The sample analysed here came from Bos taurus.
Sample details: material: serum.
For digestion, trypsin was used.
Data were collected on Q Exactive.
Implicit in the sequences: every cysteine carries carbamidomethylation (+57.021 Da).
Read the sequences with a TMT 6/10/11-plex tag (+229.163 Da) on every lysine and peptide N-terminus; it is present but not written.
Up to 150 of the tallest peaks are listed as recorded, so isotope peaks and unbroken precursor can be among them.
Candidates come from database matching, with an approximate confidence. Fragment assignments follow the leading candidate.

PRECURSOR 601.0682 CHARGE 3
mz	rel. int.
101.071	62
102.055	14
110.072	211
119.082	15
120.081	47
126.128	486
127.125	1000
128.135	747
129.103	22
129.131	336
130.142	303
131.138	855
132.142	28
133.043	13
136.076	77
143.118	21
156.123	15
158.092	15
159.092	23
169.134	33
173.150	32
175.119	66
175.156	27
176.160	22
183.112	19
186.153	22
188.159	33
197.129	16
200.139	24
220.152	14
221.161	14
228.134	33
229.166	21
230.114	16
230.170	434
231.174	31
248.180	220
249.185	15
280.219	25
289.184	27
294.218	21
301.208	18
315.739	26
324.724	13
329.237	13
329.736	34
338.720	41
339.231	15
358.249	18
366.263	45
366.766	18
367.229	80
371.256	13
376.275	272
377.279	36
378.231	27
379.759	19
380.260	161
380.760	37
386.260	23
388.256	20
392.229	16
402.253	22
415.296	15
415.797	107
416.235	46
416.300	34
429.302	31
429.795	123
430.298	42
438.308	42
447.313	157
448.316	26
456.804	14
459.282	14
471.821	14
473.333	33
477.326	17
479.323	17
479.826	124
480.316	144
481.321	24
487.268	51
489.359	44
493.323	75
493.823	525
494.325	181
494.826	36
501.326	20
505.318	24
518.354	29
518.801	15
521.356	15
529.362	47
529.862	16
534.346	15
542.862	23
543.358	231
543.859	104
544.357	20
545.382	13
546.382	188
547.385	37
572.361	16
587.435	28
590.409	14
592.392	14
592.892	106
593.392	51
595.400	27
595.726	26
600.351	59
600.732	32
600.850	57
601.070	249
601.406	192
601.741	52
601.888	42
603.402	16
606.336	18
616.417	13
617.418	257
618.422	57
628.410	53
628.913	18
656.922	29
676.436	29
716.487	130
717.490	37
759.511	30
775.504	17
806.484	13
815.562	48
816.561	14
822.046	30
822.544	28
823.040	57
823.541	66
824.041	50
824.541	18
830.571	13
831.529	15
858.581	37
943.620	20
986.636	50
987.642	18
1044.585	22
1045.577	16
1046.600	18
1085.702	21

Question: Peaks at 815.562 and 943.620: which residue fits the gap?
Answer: Peak-to-peak difference 128.058; matches glutamine (Q), residue mass 128.059.

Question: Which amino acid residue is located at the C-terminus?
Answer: It is lysine (K).

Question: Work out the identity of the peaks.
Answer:
376.275: y1
489.359: y2
546.382: y3
617.418: y4
716.487: y5
815.562: y6
943.620: y7
294.218: b1++
329.736: b2++
759.511: b3
380.260: b3++
858.581: b4
429.795: b4++
986.636: b5
493.823: b5++
1085.702: b6
543.358: b6++
592.892: b7++
628.410: b8++
656.922: b9++
371.256: b3-H2O++
601.070: parent+++
200.139: internal-VQ-CO
228.134: internal-VQ
101.071: immonium Q
230.170: intact tag
126.128: reporter
127.125: reporter
128.135: reporter
129.131: reporter
130.142: reporter
131.138: reporter
132.142: reporter isotope
231.174: intact tag isotope
377.279: y1 isotope
380.760: b3++ isotope
430.298: b4++ isotope
494.325: b5++ isotope
494.826: b5++ 2nd isotope
543.859: b6++ isotope
544.357: b6++ 2nd isotope
547.385: y3 isotope
593.392: b7++ isotope
601.406: parent+++ isotope
601.741: parent+++ 2nd isotope
618.422: y4 isotope
628.913: b8++ isotope
717.490: y5 isotope
816.561: y6 isotope
987.642: b5 isotope

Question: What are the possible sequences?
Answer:
1. KATVQVVAGLK [99%]